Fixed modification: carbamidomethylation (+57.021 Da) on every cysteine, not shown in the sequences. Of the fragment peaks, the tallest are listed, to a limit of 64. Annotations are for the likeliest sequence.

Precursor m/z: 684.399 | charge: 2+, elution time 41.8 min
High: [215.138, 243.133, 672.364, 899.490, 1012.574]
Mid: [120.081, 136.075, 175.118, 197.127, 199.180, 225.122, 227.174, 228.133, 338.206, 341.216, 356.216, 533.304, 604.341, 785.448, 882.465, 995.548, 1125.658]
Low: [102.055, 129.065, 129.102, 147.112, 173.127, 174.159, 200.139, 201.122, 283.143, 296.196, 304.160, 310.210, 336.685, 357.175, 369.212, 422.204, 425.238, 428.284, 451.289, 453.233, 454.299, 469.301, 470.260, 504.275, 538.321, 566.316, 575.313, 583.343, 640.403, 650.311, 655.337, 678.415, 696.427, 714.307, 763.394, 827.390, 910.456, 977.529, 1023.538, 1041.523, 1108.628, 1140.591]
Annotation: 672.36 (y6) | 899.49 (y8) | 243.13 (b2) | 1012.57 (y9) | 215.14 (a2) | 785.45 (y7) | 356.22 (b3) | 227.17 (internal II) | 199.18 (internal II-CO) | 1125.66 (y10) | 341.22 (internal IIN) | 175.12 (y1) | 338.21 (b3-H2O) | 228.13 (internal IN) | 882.47 (y8-NH3) | 225.12 (b2-H2O) | 995.55 (y9-NH3) | 678.42 (b6-H2O) | 575.31 (y5) | 655.34 (y6-NH3) | 583.34 (b5) | 566.32 (b5-NH3) | 200.14 (internal IN-CO) | 201.12 (internal TV) | 451.29 (b4-H2O) | 504.28 (y4) | 469.30 (b4) | 304.16 (y2) | 454.30 (internal IIIN) | 173.13 (internal TV-CO) | 336.69 (y6 2+) | 1108.63 (y10-NH3) | 369.21 (internal PATV) | 696.43 (b6) | 102.06 (a1)
Best candidate: EIIINLPATVER
How sure: possible, 50%
Not ruled out: EIILNLPATVER - possible, 50%

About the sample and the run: Recorded for this sample: organism: Homo sapiens; material: ancient dental calculus; protein fraction: insoluble (GuHCl). Proteins were digested with trypsin.